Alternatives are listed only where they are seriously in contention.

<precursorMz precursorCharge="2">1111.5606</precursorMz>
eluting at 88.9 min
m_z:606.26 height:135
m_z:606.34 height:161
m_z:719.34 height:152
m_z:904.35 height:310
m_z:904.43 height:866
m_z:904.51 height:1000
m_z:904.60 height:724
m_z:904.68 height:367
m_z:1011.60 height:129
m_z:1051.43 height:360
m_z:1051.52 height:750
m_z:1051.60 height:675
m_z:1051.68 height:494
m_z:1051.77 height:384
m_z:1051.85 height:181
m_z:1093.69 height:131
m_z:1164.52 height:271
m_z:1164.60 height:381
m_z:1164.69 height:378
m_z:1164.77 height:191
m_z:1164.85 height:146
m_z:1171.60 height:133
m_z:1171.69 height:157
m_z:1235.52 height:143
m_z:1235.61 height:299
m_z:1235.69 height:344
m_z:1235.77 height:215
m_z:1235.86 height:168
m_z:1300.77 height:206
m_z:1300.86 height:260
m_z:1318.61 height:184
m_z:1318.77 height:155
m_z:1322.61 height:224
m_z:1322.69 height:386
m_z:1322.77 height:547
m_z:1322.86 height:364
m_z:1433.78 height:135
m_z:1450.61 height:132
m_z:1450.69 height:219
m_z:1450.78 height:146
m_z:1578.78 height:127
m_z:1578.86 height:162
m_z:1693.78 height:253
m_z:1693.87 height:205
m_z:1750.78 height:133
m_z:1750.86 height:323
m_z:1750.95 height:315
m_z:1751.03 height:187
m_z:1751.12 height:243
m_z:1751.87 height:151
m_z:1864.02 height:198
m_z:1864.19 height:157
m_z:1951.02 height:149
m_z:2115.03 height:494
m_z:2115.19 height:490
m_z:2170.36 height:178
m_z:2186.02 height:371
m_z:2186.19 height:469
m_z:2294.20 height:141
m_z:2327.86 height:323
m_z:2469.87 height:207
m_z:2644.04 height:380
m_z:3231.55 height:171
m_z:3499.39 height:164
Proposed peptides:
#1 IASSIGDQQSALFGQLC(+57.02)LE(+57.02)K - 70%
Neutral mass: 2221.107 Da
Peak labels: {"606.34": "y4", "719.34": "y5", "904.51": "y7", "1051.52": "y8", "1164.60": "y9", "1171.69": "b12", "1235.69": "y10", "1300.86": "b13-H2O", "1318.61": "b13", "1322.77": "y11", "1433.78": "y12-NH3", "1450.69": "y12", "1578.86": "y13", "1693.78": "y14", "1750.86": "y15", "1864.02": "y16", "1951.02": "y17"}

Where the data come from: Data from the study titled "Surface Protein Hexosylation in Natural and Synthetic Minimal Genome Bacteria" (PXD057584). The study's record names Mycoplasmoides genitalium G37 and Mycoplasma mycoides subsp. capri str. GM12. Stationary-phase cells grown in SP4 with maltose, PBS-washed, osmotically lysed, membranes pelleted at 36,000 x g; Rapigest, reduction/alkylation, trypsin/Lys-C digest, C18 cleanup; nanoLC C18 on Orbitrap Velos Pro, top-18 CID DDA. Experimental condition: strain: JCVI-Syn3A; material: membrane-enriched cell fraction; genotype: synthetic minimal genome; medium: SP4 medium with 3 mg/mL maltose; time: stationary phase; extract: trypsin/Lys-C digest, C18 cleanup. Proteolysis: trypsin. Which instrument? LTQ Orbitrap Velos Pro. The fragment scans are low resolution (about ±0.5 m/z).